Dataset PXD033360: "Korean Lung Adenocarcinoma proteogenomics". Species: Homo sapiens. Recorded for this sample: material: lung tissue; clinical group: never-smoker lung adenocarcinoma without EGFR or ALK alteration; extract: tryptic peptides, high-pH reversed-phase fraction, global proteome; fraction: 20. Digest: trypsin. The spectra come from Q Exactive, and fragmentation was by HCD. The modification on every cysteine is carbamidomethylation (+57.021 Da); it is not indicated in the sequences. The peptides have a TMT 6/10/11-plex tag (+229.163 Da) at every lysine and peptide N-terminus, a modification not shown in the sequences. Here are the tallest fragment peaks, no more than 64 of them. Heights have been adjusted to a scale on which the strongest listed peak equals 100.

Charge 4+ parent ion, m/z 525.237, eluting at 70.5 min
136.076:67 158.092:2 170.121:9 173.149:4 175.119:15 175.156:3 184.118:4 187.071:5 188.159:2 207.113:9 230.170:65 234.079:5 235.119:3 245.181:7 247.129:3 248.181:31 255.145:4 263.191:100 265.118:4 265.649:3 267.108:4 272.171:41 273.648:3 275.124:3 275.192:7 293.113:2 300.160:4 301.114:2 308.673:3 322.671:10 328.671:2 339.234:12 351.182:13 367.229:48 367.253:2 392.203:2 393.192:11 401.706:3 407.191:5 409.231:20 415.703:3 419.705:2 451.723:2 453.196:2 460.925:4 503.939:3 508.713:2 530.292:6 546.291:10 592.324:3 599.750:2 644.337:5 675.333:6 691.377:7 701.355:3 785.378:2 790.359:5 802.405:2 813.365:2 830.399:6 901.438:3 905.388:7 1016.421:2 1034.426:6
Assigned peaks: 136.076 -> immonium Y, 158.092 -> y1-NH3, 175.119 -> y1, 184.118 -> b1 2+, 187.071 -> GE internal, 230.170 -> tag ion, 235.119 -> HP internal, 247.129 -> HH-CO internal, 255.145 -> y2-NH3, 265.118 -> YE-CO internal, 265.649 -> b2 2+, 267.108 -> EH internal, 272.171 -> y2, 273.648 -> y4 2+, 275.124 -> HH internal, 293.113 -> YE internal, 301.114 -> NGE internal, 322.671 -> b3 2+, 339.234 -> a1, 351.182 -> b4 2+, 367.229 -> b1, 392.203 -> y3-NH3, 407.191 -> b5-NH3 2+, 409.231 -> y3, 415.703 -> b5 2+, 453.196 -> y7 2+, 508.713 -> y8-H2O 2+, 530.292 -> b2, 546.291 -> y4, 644.337 -> b3, 675.333 -> y5, 701.355 -> b4, 790.359 -> y6, 802.405 -> a5, 813.365 -> b5-NH3, 830.399 -> b5, 901.438 -> b6, 905.388 -> y7, 1016.421 -> y8-H2O, 1034.426 -> y8
Suggested sequence: HYNGEAYEDDEHHPR (confident)
Modifications: only the fixed ones | Intensity explained: 65% | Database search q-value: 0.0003 | Precursor neutral mass: 2096.919 Da | Residues the ladder does not order: none